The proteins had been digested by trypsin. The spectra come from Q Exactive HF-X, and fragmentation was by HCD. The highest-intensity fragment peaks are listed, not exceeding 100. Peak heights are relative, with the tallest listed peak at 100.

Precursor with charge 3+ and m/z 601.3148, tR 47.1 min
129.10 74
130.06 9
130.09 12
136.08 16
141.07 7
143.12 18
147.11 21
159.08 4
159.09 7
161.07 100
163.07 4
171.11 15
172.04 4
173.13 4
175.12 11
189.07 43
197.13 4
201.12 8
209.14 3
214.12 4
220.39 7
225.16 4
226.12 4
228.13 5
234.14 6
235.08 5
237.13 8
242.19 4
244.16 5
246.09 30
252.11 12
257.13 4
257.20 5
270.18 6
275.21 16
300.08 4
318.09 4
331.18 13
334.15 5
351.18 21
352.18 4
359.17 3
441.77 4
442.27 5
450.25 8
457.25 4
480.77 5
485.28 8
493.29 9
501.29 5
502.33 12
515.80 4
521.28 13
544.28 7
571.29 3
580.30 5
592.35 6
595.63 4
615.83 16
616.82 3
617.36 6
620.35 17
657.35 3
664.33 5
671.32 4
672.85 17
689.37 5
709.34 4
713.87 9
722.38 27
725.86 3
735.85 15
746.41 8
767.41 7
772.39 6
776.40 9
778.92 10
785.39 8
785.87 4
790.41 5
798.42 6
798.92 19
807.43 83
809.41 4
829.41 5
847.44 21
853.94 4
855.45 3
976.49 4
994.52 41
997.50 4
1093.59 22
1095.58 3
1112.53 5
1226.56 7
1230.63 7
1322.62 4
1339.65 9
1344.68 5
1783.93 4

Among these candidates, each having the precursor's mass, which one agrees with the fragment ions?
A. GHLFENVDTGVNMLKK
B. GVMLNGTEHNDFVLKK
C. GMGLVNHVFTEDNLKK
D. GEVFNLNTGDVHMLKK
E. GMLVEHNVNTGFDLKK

Choice C (GMGLVNHVFTEDNLKK). Matches among the b and y ions: 2 for A, 4 for B, 19 for C, 2 for D and 4 for E.

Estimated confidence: near certain
Peak assignments: [(129.10, "y1-H2O"), (130.09, "y1-NH3"), (143.12, "int GL-CO"), (147.11, "y1"), (161.07, "a2"), (171.11, "int GL"), (189.07, "b2"), (209.14, "int HV-CO"), (214.12, "int VN"), (228.13, "int NL"), (237.13, "int HV"), (242.19, "int LK"), (246.09, "b3"), (252.11, "int NH"), (257.20, "y2-H2O"), (270.18, "int GLV"), (275.21, "y2"), (331.18, "a4"), (351.18, "int VNH"), (359.17, "b4"), (450.25, "int VNHV"), (502.33, "y4"), (595.63, "parent-NH3^3"), (615.83, "y10^2"), (617.36, "y5"), (664.33, "y11-NH3^2"), (672.85, "y11^2"), (709.34, "b7"), (713.87, "y12-NH3^2"), (722.38, "y12^2"), (746.41, "y6"), (778.92, "y13^2"), (790.41, "b8-H2O"), (798.42, "y14-H2O^2"), (798.92, "y14-NH3^2"), (807.43, "y14^2"), (847.44, "y7"), (994.52, "y8"), (1093.59, "y9"), (1230.63, "y10"), (1344.68, "y11")]